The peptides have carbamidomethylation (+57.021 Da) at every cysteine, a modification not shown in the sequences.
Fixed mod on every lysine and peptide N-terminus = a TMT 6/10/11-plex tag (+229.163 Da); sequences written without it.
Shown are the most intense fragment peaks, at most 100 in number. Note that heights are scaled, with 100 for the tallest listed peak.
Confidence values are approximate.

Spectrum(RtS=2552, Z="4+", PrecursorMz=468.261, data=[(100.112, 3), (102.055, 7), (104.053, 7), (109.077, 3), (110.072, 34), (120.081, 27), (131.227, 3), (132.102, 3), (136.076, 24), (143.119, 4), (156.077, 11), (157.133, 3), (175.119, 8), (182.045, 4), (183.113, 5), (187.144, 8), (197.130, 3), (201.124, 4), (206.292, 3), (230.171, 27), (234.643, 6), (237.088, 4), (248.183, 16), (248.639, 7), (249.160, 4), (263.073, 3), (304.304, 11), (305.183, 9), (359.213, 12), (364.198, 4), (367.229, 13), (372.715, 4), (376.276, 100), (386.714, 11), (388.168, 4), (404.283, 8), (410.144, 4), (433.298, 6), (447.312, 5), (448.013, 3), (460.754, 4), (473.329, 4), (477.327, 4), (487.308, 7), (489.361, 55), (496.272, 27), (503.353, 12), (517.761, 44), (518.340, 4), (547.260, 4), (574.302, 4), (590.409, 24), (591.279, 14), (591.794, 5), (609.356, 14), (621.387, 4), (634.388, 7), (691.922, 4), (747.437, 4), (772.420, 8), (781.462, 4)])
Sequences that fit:
- EHLYFDM[+15.9949]VTIK 0.99
PTMs: oxidation on M7; Calculated mass: 1869.0112 Da; Share of listed intensity explained: 68%; Cleavages seen: 9 of 10; Source protein: Nodal modulator 1 (Nomo1, D3ZSA9); Location: 374-384; Protein's organism: Rattus norvegicus; Observed mass: 1869.015 Da
Explained peaks: 376.276 = y1 | 489.361 = y2 | 590.409 = y3 | 359.213 = b1 | 496.272 = b2 | 248.639 = b2 2+ | 609.356 = b3 | 305.183 = b3 2+ | 772.420 = b4 | 386.714 = b4 2+ | 517.761 = b6 2+ | 591.279 = b7 2+ | 183.113 = internal VT-H2O | 201.124 = internal VT | 102.055 = immonium E | 104.053 = immonium M | 110.072 = immonium H | 120.081 = immonium F | 136.076 = immonium Y | 230.171 = cleaved tag

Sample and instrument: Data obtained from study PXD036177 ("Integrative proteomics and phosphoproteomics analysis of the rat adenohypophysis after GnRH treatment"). Origin (species): Rattus norvegicus. Recorded for this sample: material: adenohypophysis; multiplexed conditions: negative control and GnRH (gonadorelin) treated. Digestion was done with trypsin. Instrument and fragmentation method: Q Exactive HF, HCD.